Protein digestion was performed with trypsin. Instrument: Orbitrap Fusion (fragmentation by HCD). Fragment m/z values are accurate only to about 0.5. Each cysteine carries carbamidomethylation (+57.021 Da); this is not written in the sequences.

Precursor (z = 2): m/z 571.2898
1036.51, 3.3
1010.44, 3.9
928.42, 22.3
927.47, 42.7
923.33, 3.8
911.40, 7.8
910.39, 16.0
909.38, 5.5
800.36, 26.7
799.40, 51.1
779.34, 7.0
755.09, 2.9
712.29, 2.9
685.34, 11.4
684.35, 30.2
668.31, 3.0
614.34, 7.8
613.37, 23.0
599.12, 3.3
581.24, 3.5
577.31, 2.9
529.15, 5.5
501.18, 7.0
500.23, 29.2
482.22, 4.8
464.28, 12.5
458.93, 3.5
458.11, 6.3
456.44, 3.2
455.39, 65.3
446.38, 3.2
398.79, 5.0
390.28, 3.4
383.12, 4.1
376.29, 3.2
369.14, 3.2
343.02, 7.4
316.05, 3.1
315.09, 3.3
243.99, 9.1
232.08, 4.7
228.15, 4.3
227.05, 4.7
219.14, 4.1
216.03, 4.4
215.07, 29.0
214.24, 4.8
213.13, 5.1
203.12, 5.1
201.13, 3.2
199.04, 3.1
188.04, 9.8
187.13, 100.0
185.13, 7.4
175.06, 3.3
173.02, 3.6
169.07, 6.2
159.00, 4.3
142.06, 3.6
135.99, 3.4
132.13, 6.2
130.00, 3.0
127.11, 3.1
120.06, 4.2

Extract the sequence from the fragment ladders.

From precursor m/z 571.2898 and charge 2+, the neutral mass comes to 1140.565 Da.

y ladder as read from the C-terminus, with water plus a proton (19.018) as the base:
y1 132.13: +113.11 = L/I
y2 219.14: +87.01 = S
y 500.23: +281.09 = residues not identified by this step
y 613.37: +113.14 = L/I
y 684.35: +70.98 = A
y 799.40: +115.05 = D
y 927.47: +128.07 = K/Q
How far from the last y ion to MH+? 214.10 = maybe D + V, or L/I + T; order not shown

The b ions, taken from the N-terminus, build up from a proton (1.007):
b2 215.07: +214.06 = maybe D + V, or L/I + T; order not shown
b4 458.11: +243.04 = maybe D + K/Q, or E + N, or G + W, or R + S; order not shown
b5 529.15: +71.04 = A
b 923.33: +394.18 = residues not identified by this step
b 1010.44: +87.11 = S
The last b ion falls 113.12 short of MH+ minus water, which corresponds to L/I

Sequence with mass gaps: <gap 214.06>(K/Q)DAL<gap 281.09>SL. L is written for L/I.

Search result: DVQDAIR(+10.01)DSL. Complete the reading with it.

214.06 Da is DV, whose residues add up to 214.095.
281.09 Da is R(+10.01)D, whose residues add up to 281.136.
Peptide mass: 1140.565 Da (calculated).

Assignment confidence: confident, 99%
Ions assigned: 132.13 y1, 187.13 a2, 201.13 y2-H2O, 215.07 b2, 219.14 y2, 315.09 a3, 455.39 y8-H2O²⁺, 458.11 b4, 464.28 y8²⁺, 482.22 y4-H2O, 500.23 y4, 529.15 b5, 613.37 y5, 684.35 y6, 685.34 y6+i, 799.40 y7, 800.36 y7+i, 909.38 y8-H2O, 910.39 y8-NH3, 911.40 y8-NH3+i, 923.33 b8, 927.47 y8, 928.42 y8+i, 1010.44 b9